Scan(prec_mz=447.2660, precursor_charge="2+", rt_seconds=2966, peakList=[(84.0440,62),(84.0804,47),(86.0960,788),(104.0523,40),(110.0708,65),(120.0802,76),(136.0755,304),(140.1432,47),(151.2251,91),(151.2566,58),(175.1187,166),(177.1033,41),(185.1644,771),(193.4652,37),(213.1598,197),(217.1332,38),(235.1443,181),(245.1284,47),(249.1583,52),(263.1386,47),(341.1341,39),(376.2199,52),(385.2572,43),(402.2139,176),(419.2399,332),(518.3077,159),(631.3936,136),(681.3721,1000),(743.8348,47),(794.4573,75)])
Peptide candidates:
1. VIYVPFR (0.99)
Modified residues: none
Chemical formula: C45H68N10O9
Theoretical neutral mass: 892.5171 Da
Cleavages seen: 5 of 6
Neutral mass: 892.517 Da
Termini: one end was not made by the enzyme
Order taken from the database: P5-F6
Annotation: 86.0960 Imm-L/I, 120.0802 Imm-F, 136.0755 Imm-Y, 175.1187 y(1), 185.1644 a(2), 213.1598 b(2), 217.1332 int. PF-CO, 235.1443 int. YV-CO, 245.1284 int. PF, 263.1386 int. YV, 376.2199 b(3), 402.2139 y(3)-NH3, 419.2399 y(3), 518.3077 y(4), 681.3721 y(5), 794.4573 y(6)

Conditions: Organism: Arabidopsis thaliana. Recorded for this sample: material: seedlings; time: 1 week old; genotype: wild type; treatment: GFP-Trap pull-down; extract: GFP-Trap immunoprecipitate, on-bead digest. Digestion of the proteins employed trypsin. MS/MS on Orbitrap Eclipse, fragmentation by HCD.